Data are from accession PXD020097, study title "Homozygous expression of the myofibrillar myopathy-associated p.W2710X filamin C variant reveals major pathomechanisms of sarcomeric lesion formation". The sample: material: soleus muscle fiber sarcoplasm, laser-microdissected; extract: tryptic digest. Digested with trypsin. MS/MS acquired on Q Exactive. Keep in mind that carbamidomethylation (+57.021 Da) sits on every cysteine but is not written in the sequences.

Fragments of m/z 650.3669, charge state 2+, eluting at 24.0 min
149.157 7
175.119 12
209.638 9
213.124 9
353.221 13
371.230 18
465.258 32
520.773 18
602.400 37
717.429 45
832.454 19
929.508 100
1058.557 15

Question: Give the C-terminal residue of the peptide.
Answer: Arginine, i.e. R.

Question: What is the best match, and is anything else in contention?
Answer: KLEPN[Deamidated]DKVVTR
Confidence: 98%

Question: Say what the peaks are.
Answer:
* 175.119 = y1 +R
* 602.400 = y5
* 717.429 = y6 +D
* 832.454 = y7 +N[Deamidated]
* 929.508 = y8 +P
* 465.258 = y8++
* 1058.557 = y9 +E
* 371.230 = b3 +KLE
* 520.773 = y9-H2O++
* 353.221 = b3-H2O

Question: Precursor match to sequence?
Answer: The error is -0.1 ppm, given a calculated m/z of 650.3670.

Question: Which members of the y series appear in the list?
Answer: y1, y5, y6, y7, y8 and y9.